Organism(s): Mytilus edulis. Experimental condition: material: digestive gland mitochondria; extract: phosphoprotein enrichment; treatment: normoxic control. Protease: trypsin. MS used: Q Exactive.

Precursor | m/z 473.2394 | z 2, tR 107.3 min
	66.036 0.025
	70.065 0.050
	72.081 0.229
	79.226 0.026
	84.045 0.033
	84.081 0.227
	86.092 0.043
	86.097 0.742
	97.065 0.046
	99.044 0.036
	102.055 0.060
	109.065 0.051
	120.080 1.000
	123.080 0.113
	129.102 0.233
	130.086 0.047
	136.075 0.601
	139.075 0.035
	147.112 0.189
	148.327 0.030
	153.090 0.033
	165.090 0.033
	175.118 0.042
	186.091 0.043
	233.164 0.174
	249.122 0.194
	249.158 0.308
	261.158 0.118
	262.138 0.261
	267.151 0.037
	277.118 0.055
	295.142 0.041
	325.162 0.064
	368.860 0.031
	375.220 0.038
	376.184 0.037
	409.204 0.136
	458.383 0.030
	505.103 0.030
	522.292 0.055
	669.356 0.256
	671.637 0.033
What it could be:
1. FEFFLDK (confidence 0.98)
Modified residues: none | Theoretical neutral mass: 944.4644 Da | Explained intensity: 64% | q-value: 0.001 | From protein: BTB domain-containing protein (MEDL_53148, A0A8S3U459) | Residues: 435-441 | Observed mass: 944.464 Da
Matched peaks:
	66.036 0.025 ?
	70.065 0.050 ?
	72.081 0.229 ?
	79.226 0.026 ?
	84.045 0.033 immonium E-H2O
	84.081 0.227 immonium K-NH3
	86.092 0.043 ?
	86.097 0.742 immonium L/I
	97.065 0.046 ?
	99.044 0.036 ?
	102.055 0.060 immonium E
	109.065 0.051 ?
	120.080 1.000 immonium F
	123.080 0.113 ?
	129.102 0.233 y(1)-H2O
	130.086 0.047 y(1)-NH3
	136.075 0.601 ?
	139.075 0.035 ?
	147.112 0.189 y(1)
	148.327 0.030 ?
	153.090 0.033 ?
	165.090 0.033 ?
	175.118 0.042 ?
	186.091 0.043 ?
	233.164 0.174 internal FL-CO
	249.122 0.194 a(2)
	249.158 0.308 ?
	261.158 0.118 internal FL
	262.138 0.261 y(2)
	267.151 0.037 ?
	277.118 0.055 b(2)
	295.142 0.041 internal FF
	325.162 0.064 ?
	368.860 0.031 ?
	375.220 0.038 y(3)
	376.184 0.037 internal FLD
	409.204 0.136 ?
	458.383 0.030 ?
	505.103 0.030 ?
	522.292 0.055 y(4)
	669.356 0.256 y(5)
	671.637 0.033 ?